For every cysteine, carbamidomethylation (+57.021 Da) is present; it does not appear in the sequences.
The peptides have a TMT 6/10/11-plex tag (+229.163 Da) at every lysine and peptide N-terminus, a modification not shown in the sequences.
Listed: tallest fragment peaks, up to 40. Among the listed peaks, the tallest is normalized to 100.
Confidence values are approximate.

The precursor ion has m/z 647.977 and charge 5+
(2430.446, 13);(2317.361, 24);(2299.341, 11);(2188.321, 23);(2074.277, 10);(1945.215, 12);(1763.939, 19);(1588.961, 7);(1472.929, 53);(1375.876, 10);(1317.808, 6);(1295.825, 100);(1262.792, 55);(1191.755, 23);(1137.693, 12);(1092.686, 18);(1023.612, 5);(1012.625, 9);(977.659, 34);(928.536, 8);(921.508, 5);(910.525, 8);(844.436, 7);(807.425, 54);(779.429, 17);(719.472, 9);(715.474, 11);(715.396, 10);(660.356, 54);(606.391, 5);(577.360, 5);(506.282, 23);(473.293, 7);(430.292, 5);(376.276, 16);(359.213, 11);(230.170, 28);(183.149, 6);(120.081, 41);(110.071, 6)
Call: EFPGFLENQKDPLAVDKIMK
Estimated probability: 0.99
PTMs: only the fixed ones
Elemental formula: C138[13C]16H247N29[15N]4O39S
Calculated mass: 3234.8498 Da
Bonds covered: 13 of 19
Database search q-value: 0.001
From protein: Protein S100-A10 (S100A10, P60903)
Residues: 38-57
Protein's organism: Homo sapiens
Observed mass: 3234.849 Da
Order not shown by the fragments: P3-G4, L6-Q9, K10-D11, K17-I18
Marked peaks:
(2430.446, 13) "?";(2317.361, 24) "?";(2299.341, 11) "y14-17";(2188.321, 23) "?";(2074.277, 10) "?";(1945.215, 12) "y11";(1763.939, 19) "b11";(1588.961, 7) "?";(1472.929, 53) "y9";(1375.876, 10) "y8";(1317.808, 6) "?";(1295.825, 100) "?";(1262.792, 55) "y7";(1191.755, 23) "y6";(1137.693, 12) "?";(1092.686, 18) "y5";(1023.612, 5) "?";(1012.625, 9) "?";(977.659, 34) "y4";(928.536, 8) "?";(921.508, 5) "?";(910.525, 8) "b18^3+";(844.436, 7) "?";(807.425, 54) "b5";(779.429, 17) "a5";(719.472, 9) "?";(715.474, 11) "?";(715.396, 10) "int. NQKD";(660.356, 54) "b4";(606.391, 5) "?";(577.360, 5) "?";(506.282, 23) "b2";(473.293, 7) "int. KD";(430.292, 5) "?";(376.276, 16) "y1";(359.213, 11) "b1";(230.170, 28) "intact tag";(183.149, 6) "?";(120.081, 41) "Imm-F";(110.071, 6) "?"

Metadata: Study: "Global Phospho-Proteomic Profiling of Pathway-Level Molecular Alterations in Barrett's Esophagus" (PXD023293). The analysed material came from Homo sapiens. Conditions of this sample: material: esophageal biopsy; multiplexed: Barrett's esophagus, paired adjacent normal and non-Barrett's control biopsies. Digestion was done with trypsin. MS used: Q Exactive HF-X. Fragment peaks have been charge-reduced to 1+ wherever their charge could be determined.